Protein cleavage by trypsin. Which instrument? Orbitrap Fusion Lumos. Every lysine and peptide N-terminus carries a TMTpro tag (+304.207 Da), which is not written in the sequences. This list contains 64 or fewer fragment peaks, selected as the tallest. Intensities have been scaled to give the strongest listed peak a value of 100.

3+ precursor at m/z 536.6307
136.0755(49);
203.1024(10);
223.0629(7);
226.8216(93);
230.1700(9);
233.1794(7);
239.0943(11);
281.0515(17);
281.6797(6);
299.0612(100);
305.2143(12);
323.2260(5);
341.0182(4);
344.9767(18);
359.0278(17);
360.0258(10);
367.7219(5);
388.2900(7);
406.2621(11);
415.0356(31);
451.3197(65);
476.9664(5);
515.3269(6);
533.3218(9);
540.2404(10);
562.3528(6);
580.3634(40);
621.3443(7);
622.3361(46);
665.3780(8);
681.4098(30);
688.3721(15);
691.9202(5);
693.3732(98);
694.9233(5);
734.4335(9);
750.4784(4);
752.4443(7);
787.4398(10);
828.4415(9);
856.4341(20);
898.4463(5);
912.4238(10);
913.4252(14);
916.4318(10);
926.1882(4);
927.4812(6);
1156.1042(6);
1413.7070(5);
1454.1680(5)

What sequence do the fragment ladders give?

Neutral mass 1606.870 Da (precursor m/z 536.6307, 3+).

y series, read from the C-terminus, starting from water plus a proton (19.018):
y1 451.3197: +432.3019 = K(+304.21)
y2 580.3634: +129.0437 = E
y3 681.4098: +101.0464 = T
y4 752.4443: +71.0345 = A
Subtracting the last y ion from MH+: 855.43 = an unread stretch

b series, read from the N-terminus, beginning at a proton (1.007):
b1 406.2621: +405.2548 = T with the terminal +304.21
b3 622.3361: +216.0740 = a gap (could be C + L/I, or D + T, or E + S, in either order)
b4 693.3732: +71.0371 = A
b5 856.4341: +163.0609 = Y
b6 927.4812: +71.0471 = A
Difference between MH+ less water and the last b ion: 662.39 = an unread stretch

Partial sequence: T{216.0740}AYATEK.

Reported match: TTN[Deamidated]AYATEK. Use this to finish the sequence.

216.0740 = TN[Deamidated] (calculated 216.075)
The whole peptide comes to 1606.870 Da, against 1606.870 measured.

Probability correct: 98%
Matched peaks:
451.3197 y1
580.3634 y2
681.4098 y3
752.4443 y4
406.2621 b1
622.3361 b3
693.3732 b4
856.4341 b5
927.4812 b6
562.3528 y2-H2O
281.6797 y2-H2O^2
734.4335 y4-H2O
367.7219 y4-H2O^2
665.3780 a4
828.4415 a5
136.0755 immonium Y
305.2143 cleaved tag